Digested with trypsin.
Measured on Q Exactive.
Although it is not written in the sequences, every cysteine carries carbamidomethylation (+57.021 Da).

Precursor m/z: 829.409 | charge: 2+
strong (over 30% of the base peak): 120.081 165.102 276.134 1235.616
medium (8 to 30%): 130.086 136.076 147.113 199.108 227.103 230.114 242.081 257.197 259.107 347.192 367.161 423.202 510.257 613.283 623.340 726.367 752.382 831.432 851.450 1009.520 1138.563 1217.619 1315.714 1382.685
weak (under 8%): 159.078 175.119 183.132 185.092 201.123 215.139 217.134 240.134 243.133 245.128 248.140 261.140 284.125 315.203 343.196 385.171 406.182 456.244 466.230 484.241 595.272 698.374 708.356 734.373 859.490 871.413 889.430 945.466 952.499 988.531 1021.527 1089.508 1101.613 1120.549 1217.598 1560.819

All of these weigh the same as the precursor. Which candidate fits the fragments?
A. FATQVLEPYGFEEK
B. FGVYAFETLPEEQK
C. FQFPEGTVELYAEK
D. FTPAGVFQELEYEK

Option: C; peptide: FQFPEGTVELYAEK.

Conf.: 0.99
Explained peaks:
120.081 immonium F
130.086 y1-NH3
136.076 immonium Y
147.113 y1
159.078 internal GT
199.108 internal PE-CO
201.123 internal TV
215.139 internal EL-CO
217.134 internal FP-CO
227.103 internal PE
243.133 internal EL
245.128 internal FP
248.140 a2
259.107 b2-NH3
276.134 b2
284.125 internal PEG
347.192 y3
385.171 internal PEGT
423.202 b3
484.241 internal PEGTV
510.257 y4
613.283 internal PEGTVE
623.340 y5
734.373 y6-H2O
752.382 y6
851.450 y7
952.499 y8
1009.520 y9
1120.549 y10-H2O
1138.563 y10
1217.598 y11-H2O
1235.616 y11